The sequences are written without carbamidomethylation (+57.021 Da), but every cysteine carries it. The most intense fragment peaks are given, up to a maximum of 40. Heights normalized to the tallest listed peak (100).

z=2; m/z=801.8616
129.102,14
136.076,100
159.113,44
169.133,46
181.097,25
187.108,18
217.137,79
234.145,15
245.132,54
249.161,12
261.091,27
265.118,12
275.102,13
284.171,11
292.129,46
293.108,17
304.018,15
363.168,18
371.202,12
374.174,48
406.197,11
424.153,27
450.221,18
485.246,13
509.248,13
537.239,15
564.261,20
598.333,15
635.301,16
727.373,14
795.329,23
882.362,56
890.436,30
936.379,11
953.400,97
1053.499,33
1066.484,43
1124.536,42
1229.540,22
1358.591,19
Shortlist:
1. IMEYIASCANTDSK - high, 99%
PTMs: only the fixed ones
Formula: C66H107N17O25S2
Monoisotopic mass: 1601.7065 Da
Explained intensity: 61%
Cleavages seen: 10 of 13
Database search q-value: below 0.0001
Taxon: Helicobacter cinaedi
Precursor neutral mass: 1601.709 Da
Matched peaks: Y immonium at 136.076 | y(9) at 953.400 | a(2) at 217.137 | y(8) at 882.362 | b(2) at 245.132 | b(3) at 374.174 | y(10) at 1066.484 | internal MEY at 424.153 | internal ME at 261.091 | y(7) at 795.329 | y(11) at 1229.540 | y(5) at 564.261 | y(12) at 1358.591 | y(4) at 450.221 | y(6) at 635.301 | y(2) at 234.145 | b(4) at 537.239 | y(1)-18 at 129.102 | internal EYI at 406.197 | y(9)-17 at 936.379

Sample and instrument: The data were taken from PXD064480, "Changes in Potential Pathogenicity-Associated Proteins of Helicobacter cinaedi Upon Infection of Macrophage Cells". This sample is of Helicobacter cinaedi CCUG 18818 = ATCC BAA-847 origin. The peptides result from digestion with trypsin. Instrument of acquisition: Q Exactive HF.